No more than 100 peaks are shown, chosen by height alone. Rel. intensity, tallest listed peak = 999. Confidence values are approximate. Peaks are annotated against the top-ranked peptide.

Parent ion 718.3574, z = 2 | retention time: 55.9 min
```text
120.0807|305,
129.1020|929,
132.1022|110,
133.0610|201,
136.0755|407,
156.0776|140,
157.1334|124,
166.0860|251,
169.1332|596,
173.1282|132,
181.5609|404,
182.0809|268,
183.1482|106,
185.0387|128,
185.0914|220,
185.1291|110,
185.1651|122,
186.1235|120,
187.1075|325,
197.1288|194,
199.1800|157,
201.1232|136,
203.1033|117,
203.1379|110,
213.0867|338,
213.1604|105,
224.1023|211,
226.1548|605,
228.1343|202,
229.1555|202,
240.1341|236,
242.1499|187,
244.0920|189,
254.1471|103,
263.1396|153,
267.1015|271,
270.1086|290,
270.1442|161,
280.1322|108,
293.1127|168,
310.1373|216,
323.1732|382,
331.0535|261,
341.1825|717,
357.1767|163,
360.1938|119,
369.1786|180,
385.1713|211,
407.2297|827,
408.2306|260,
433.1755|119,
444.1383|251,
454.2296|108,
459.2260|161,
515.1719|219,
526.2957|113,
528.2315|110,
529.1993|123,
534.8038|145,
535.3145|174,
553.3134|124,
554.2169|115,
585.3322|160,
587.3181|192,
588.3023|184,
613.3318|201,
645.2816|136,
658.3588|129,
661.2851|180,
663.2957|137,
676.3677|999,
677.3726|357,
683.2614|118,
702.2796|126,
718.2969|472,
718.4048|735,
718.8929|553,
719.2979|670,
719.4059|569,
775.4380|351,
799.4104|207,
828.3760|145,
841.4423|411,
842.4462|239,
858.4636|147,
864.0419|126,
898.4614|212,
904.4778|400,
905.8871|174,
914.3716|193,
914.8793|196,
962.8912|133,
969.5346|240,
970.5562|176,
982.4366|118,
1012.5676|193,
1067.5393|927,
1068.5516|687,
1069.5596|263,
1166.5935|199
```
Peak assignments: y1 (182.0809), y3 (407.2297), y6 (676.3677), y7 (775.4380), y8 (904.4778), y9 (1067.5393), y10 (1166.5935), b3 (270.1086), b4 (369.1786), b6 (661.2851), y6-H2O (658.3588), a4 (341.1825), int. PAT (270.1442), int. PVY (360.1938), int. PVYEV (588.3023), imm Y (136.0755), y3 M+1 (408.2306), y6 M+1 (677.3726), y9 M+1 (1068.5516), y9 M+2 (1069.5596)
Best hit: DGPVYEVPATPKY (99%)
Molecular formula: C67H98N14O21
Calculated monoisotopic mass: 1434.7031 Da
Bonds covered: 7 of 12
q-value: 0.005
Protein: Dihydropyrimidinase-related protein 1 (CRMP1, Q14194)
Residues: 500-512
Measured neutral mass: 1434.700 Da

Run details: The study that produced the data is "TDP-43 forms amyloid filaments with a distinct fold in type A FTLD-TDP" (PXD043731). The sample originates from Homo sapiens. Peptides were generated by digestion with chymotrypsin. Instrument used: Orbitrap Eclipse. Fragmentation used: HCD.